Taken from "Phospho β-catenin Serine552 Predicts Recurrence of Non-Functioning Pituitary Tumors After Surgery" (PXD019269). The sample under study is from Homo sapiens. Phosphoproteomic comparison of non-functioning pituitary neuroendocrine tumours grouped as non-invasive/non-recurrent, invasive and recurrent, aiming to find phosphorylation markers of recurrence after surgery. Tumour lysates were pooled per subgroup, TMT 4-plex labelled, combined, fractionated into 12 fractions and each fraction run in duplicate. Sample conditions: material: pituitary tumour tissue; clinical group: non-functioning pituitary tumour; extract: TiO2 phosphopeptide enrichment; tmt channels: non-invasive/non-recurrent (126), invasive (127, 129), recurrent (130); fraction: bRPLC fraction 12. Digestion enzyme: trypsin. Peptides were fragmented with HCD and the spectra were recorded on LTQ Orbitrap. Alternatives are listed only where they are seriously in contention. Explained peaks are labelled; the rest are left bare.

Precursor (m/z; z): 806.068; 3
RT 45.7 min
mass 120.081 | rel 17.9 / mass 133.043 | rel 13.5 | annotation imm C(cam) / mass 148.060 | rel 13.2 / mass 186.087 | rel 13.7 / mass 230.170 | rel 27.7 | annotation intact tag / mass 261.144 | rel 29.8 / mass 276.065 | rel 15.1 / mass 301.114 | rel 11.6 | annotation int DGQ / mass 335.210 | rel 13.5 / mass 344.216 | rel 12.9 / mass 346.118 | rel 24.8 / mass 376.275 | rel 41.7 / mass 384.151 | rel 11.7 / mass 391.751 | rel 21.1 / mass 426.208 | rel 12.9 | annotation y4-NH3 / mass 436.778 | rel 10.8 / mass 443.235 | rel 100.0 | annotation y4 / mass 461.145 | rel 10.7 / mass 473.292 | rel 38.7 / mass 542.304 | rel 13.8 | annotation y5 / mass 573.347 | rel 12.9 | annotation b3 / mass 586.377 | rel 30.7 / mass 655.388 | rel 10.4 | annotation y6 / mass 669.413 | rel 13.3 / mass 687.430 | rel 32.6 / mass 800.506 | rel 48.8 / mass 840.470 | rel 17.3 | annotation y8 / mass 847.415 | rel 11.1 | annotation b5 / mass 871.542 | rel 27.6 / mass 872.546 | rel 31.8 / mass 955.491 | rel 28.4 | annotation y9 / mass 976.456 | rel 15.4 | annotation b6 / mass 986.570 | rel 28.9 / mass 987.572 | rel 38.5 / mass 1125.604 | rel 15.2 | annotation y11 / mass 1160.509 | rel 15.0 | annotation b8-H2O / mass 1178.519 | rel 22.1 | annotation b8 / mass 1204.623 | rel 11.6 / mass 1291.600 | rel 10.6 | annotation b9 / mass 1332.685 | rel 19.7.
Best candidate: [TMT6plex]-ITENC[Carbamidomethyl]EDSIGIDGQLVPGNR, secure
Monoisotopic mass: 2415.1903 Da
Matched intensity: 38%
From protein: Rho GTPase-activating protein 36 (ARHGAP36, Q6ZRI8)
Location: 354-373
Taxon: Homo sapiens
Order taken from the database: I1-E3, N4-C5, D7-S8, G10-I11, G13-Q14, P17-R20